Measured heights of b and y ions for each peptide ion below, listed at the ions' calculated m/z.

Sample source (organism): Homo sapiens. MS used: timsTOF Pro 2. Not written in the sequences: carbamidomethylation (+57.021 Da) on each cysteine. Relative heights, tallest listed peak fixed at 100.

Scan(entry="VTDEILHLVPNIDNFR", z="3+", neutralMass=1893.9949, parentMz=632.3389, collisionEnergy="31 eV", masses=np.array([332.674, 436.230, 438.222, 461.256, 510.790, 544.298, 551.257, 612.828, 664.341, 669.370, 725.912, 778.384, 787.415, 790.433, 808.420, 847.947, 875.437, 898.471, 921.504, 974.505, 1020.572, 1087.589, 1224.648, 1231.668]), heights=np.array([40, 17, 71, 44, 51, 14, 24, 100, 28, 41, 59, 32, 29, 33, 29, 35, 75, 21, 59, 34, 31, 23, 11, 10]), ann=["y5++", "y3+", "y7++", "b8++", "b9++", "y9++", "y4+", "y10++", "y5+", "y11++", "y12++", "y6+", "b14++", "y13++", "b7+", "y14++", "y7+", "y15++", "b8+", "y8+", "b9+", "y9+", "y10+", "b11+"])

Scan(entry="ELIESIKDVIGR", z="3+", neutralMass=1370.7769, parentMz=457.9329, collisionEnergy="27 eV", masses=np.array([243.134, 344.211, 345.224, 444.269, 444.293, 508.790, 559.320, 565.332, 621.874, 687.415, 800.499, 887.531]), heights=np.array([46, 39, 55, 62, 41, 65, 100, 72, 79, 44, 35, 24]), ann=["b2+", "y6++", "y3+", "y8++", "y4+", "y9++", "y5+", "y10++", "y11++", "y6+", "y7+", "y8+"])

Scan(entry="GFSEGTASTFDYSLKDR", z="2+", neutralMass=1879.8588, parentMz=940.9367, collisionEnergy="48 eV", masses=np.array([418.241, 478.193, 579.241, 618.357, 650.278, 737.310, 781.420, 896.447, 1043.516, 1231.595, 1302.632, 1460.702, 1463.633]), heights=np.array([81, 8, 41, 49, 100, 56, 42, 50, 35, 55, 78, 63, 8]), ann=["y3+", "b5+", "b6+", "y5+", "b7+", "b8+", "y6+", "y7+", "y8+", "y10+", "y11+", "y13+", "b14+"])

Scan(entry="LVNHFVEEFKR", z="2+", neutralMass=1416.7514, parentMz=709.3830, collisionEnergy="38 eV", masses=np.array([450.282, 464.262, 579.325, 611.330, 708.367, 710.398, 807.436, 839.441, 954.504, 968.484, 1091.563, 1115.552, 1205.606, 1243.647]), heights=np.array([27, 52, 47, 37, 45, 41, 55, 31, 100, 31, 36, 36, 27, 23]), ann=["y3+", "b4+", "y4+", "b5+", "y5+", "b6+", "y6+", "b7+", "y7+", "b8+", "y8+", "b9+", "y9+", "b10+"])

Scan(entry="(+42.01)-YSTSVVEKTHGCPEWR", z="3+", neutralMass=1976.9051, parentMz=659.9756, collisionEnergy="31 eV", masses=np.array([394.161, 587.294, 749.367, 792.883, 808.372, 843.407]), heights=np.array([17, 69, 92, 74, 73, 100]), ann=["b3+", "y4+", "y12++", "y13++", "b7+", "y14++"])

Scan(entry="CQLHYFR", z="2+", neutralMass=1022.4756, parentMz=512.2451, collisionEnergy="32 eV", masses=np.array([289.096, 485.251, 622.310, 735.394, 849.371, 863.452]), heights=np.array([70, 67, 41, 100, 66, 63]), ann=["b2+", "y3+", "y4+", "y5+", "b6+", "y6+"])

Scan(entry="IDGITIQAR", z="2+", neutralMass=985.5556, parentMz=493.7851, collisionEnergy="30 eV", masses=np.array([229.118, 286.140, 374.215, 487.299, 500.271, 588.346, 613.356, 701.430, 758.452, 873.479]), heights=np.array([39, 48, 30, 70, 32, 75, 20, 37, 100, 99]), ann=["b2+", "b3+", "y3+", "y4+", "b5+", "y5+", "b6+", "y6+", "y7+", "y8+"])

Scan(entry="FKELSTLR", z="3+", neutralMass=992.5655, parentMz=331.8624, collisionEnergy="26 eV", masses=np.array([288.203, 389.251, 405.213, 476.283, 589.367, 718.409]), heights=np.array([97, 62, 37, 100, 35, 19]), ann=["y2+", "y3+", "b3+", "y4+", "y5+", "y6+"])

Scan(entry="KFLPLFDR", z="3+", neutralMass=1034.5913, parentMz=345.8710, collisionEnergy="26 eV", masses=np.array([276.171, 290.146, 389.255, 437.214, 486.307, 550.298, 599.392, 647.351, 861.487]), heights=np.array([60, 38, 100, 44, 57, 55, 86, 59, 6]), ann=["b2+", "y2+", "b3+", "y3+", "b4+", "y4+", "b5+", "y5+", "b7+"])

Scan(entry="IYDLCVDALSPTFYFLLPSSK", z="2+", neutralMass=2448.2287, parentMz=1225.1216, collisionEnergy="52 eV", masses=np.array([321.177, 392.182, 418.230, 505.266, 531.314, 644.398, 665.296, 764.365, 791.466, 879.392, 950.429, 1063.513, 1150.545, 1299.698, 1386.730, 1499.814, 1685.879]), heights=np.array([76, 71, 100, 25, 59, 49, 57, 57, 48, 41, 35, 68, 30, 36, 36, 43, 22]), ann=["y3+", "b3+", "y4+", "b4+", "y5+", "y6+", "b5+", "b6+", "y7+", "b7+", "b8+", "b9+", "b10+", "y11+", "y12+", "y13+", "y15+"])